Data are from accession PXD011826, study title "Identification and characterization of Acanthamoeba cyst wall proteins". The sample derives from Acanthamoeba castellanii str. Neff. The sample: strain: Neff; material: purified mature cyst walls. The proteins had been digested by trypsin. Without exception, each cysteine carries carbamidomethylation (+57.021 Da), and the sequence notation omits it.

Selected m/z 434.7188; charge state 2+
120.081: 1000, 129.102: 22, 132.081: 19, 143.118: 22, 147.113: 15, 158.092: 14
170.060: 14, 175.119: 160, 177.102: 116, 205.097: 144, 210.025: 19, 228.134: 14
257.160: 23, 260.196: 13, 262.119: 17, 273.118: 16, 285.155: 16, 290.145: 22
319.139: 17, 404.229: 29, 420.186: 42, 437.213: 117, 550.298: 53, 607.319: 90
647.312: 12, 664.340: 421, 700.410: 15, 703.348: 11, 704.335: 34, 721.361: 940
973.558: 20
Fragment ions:
175.119  y1
290.145  y2
437.213  y3
550.298  y4
607.319  y5
664.340  y6
721.361  y7
205.097  b2
262.119  b3
319.139  b4
158.092  y1-NH3
273.118  y2-NH3
420.186  y3-NH3
647.312  y6-NH3
703.348  y7-H2O
704.335  y7-NH3
177.102  a2
228.134  internal-GGL
285.155  internal-GGGL
120.081  F immonium
Likeliest peptide: FGGGLFDR, almost certain
Share of listed intensity explained: 94%
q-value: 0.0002
Source protein: Hsp20/alpha crystallin superfamily protein (ACA1_209260, L8GXK4)
Residues: 55-62
Taxon: Acanthamoeba castellanii
Observed mass: 867.423 Da
Order taken from the database: none